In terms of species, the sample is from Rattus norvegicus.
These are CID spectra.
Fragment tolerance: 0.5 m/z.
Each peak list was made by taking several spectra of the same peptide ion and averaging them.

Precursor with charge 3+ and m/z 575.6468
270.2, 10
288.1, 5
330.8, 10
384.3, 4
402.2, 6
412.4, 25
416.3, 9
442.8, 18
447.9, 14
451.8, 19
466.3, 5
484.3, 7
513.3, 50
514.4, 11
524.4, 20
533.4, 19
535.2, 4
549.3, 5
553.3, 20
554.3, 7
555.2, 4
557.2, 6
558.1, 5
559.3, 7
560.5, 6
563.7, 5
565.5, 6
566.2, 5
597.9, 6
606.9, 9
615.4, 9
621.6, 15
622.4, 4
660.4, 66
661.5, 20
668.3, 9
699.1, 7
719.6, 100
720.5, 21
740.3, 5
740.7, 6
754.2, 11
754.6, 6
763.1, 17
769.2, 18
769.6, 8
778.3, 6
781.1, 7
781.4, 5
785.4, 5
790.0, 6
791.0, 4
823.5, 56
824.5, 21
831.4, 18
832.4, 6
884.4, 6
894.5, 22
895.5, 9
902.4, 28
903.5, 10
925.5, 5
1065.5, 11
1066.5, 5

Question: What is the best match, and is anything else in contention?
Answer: TSVPVSPYAYFPVGLK
Match confidence: 99%
Alternatives: none

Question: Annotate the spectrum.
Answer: 416.3 -> y4, 513.3 -> y5, 660.4 -> y6, 330.8 -> y6(2+), 823.5 -> y7, 412.4 -> y7(2+), 894.5 -> y8, 447.9 -> y8(2+), 621.6 -> y11(2+), 719.6 -> y13(2+), 769.2 -> y14(2+), 288.1 -> b3, 484.3 -> b5, 668.3 -> b7, 831.4 -> b8, 902.4 -> b9, 451.8 -> b9(2+), 1065.5 -> b10, 533.4 -> b10(2+), 606.9 -> b11(2+), 790.0 -> b15(2+), 270.2 -> b3-18, 466.3 -> b5-18, 553.3 -> b6-18, 884.4 -> b9-18, 442.8 -> b9-18(2+), 524.4 -> b10-18(2+), 597.9 -> b11-18(2+), 514.4 -> y5 iso1, 554.3 -> b6-18 iso1, 661.5 -> y6 iso1, 824.5 -> y7 iso1, 832.4 -> b8 iso1, 895.5 -> y8 iso1, 903.5 -> b9 iso1, 1066.5 -> b10 iso1

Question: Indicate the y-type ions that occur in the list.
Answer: y4, y5, y6, y7, y8, y11, y13 and y14.

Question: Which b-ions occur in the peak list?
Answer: b3, b5, b7, b8, b9, b10, b11 and b15.